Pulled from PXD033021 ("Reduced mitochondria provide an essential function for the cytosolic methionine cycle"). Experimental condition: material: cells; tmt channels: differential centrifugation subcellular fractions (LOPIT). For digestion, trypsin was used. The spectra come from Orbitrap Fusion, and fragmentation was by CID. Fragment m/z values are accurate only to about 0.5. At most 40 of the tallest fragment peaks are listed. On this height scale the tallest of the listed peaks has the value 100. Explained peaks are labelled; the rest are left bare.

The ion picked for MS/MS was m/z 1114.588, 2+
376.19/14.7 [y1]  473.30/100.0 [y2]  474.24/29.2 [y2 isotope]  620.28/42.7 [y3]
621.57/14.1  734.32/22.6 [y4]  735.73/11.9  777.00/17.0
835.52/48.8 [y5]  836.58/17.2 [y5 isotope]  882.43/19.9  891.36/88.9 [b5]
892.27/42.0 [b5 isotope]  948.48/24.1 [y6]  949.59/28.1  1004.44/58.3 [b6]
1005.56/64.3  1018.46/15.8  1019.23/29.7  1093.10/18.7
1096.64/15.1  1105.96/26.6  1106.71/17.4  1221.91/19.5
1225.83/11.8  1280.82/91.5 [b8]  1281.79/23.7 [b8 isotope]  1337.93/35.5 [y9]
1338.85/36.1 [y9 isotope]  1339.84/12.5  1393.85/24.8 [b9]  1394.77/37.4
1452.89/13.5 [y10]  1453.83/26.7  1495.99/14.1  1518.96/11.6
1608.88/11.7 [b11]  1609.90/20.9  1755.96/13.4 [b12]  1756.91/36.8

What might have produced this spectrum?
* (+229.16)-QC(+57.02)EEDLLYITNFPK(+229.16), 99%

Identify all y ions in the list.
y1, y2, y3, y4, y5, y6, y9 and y10.